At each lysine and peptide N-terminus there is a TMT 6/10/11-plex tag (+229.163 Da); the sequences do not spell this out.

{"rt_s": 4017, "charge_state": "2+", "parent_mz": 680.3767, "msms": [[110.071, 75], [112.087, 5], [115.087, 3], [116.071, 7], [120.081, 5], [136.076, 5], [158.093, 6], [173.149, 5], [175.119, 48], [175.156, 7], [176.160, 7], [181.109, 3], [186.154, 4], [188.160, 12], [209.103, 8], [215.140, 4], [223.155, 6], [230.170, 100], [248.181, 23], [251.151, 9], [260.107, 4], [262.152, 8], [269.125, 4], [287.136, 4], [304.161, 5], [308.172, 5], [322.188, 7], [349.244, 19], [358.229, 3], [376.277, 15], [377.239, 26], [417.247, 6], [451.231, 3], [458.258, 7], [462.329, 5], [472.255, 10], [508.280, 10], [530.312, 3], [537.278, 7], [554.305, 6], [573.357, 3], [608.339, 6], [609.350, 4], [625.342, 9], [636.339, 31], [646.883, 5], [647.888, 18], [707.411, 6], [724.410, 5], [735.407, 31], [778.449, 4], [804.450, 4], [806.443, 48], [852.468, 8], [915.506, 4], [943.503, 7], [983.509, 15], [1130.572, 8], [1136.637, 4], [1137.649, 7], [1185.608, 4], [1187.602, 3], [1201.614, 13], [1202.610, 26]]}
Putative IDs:
#1 FMQVAHLER (prob. 0.99)
Chemical formula: C58[13C]4H99N16[15N]O15S
Calculated monoisotopic mass: 1358.7332 Da
Mass error: +4.2 ppm
Share of listed intensity explained: 71%
Cleavages seen: 8 of 8
From protein: ATP-dependent RNA helicase DHX15 (DHX15, O43143)
Location: 698-706
Precursor neutral mass: 1358.739 Da
Labelled peaks: 110.071 H immonium; 112.087 R-NH3 immonium; 120.081 F immonium; 158.093 y1-NH3+; 175.119 y1+; 181.109 AH-CO internal; 209.103 AH internal; 223.155 HL-CO internal; 230.170 whole tag; 251.151 HL internal; 260.107 MQ internal; 287.136 y2-NH3+; 304.161 y2+; 308.172 VAH internal; 322.188 AHL internal; 349.244 a1+; 377.239 b1+; 417.247 y3+; 451.231 AHLE internal; 472.255 b6++; 508.280 b2+; 537.278 y4-NH3+; 554.305 y4+; 608.339 a3+; 625.342 y5+; 636.339 b3+; 707.411 a4+; 724.410 y6+; 735.407 b4+; 778.449 a5+; 806.443 b5+; 852.468 y7+; 915.506 a6+; 943.503 b6+; 983.509 y8+

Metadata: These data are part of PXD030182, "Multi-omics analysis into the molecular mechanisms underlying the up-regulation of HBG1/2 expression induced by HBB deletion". Material from Homo sapiens was analysed. The sample: strain: HUDEP2; material: cells; mixed conditions: wild type and HBB knockout. Protease: trypsin. Instrument: LTQ Orbitrap, HCD.